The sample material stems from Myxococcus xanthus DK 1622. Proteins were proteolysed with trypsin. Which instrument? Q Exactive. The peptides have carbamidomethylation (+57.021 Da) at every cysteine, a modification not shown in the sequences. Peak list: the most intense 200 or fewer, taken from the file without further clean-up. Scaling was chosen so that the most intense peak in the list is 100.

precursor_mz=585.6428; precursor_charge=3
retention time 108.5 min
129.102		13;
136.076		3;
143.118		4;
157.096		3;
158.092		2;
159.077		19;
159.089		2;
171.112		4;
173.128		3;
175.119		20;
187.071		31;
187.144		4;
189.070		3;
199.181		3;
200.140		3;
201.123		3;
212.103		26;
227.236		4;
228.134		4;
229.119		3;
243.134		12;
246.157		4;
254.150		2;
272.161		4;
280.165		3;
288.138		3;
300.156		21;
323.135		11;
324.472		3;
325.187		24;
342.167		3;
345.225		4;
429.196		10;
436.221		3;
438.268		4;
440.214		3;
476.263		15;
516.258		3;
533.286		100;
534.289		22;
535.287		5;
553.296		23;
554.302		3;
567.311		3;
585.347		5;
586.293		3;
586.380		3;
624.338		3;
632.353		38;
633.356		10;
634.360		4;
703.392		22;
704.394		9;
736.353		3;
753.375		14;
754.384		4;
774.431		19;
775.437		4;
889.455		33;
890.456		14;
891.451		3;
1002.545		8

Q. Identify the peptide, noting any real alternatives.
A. DALEPNLLDAAVGMVAR
Confidence: 99%

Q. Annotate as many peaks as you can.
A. {"533.29": "y5", "632.35": "y6", "889.46": "y9", "187.07": "b2", "212.10": "int. PN", "325.19": "int. PNL", "553.30": "int. PNLLD", "703.39": "y7", "534.29": "y5 isotope", "300.16": "b3", "175.12": "y1", "159.08": "a2", "774.43": "y8", "476.26": "y4", "753.38": "b7", "890.46": "y9 isotope", "129.10": "int. VG-CO", "243.13": "int. LE", "633.36": "y6 isotope", "429.20": "b4", "704.39": "y7 isotope", "1002.55": "y10", "438.27": "int. PNLL", "634.36": "y6 2nd isotope", "754.38": "b7 isotope", "345.23": "y3", "246.16": "y2", "228.13": "int. NL", "775.44": "y8 isotope", "171.11": "int. AV", "272.16": "a3", "143.12": "int. AV-CO", "288.14": "int. VGM", "736.35": "b7-NH3", "554.30": "int. PNLLD isotope", "436.22": "y9-H2O^2+", "201.12": "int. LD-CO", "624.34": "int. PNLLDA", "229.12": "int. LD", "516.26": "y5-NH3", "200.14": "int. NL-CO", "189.07": "int. GM", "157.10": "int. VG", "158.09": "y1-NH3"}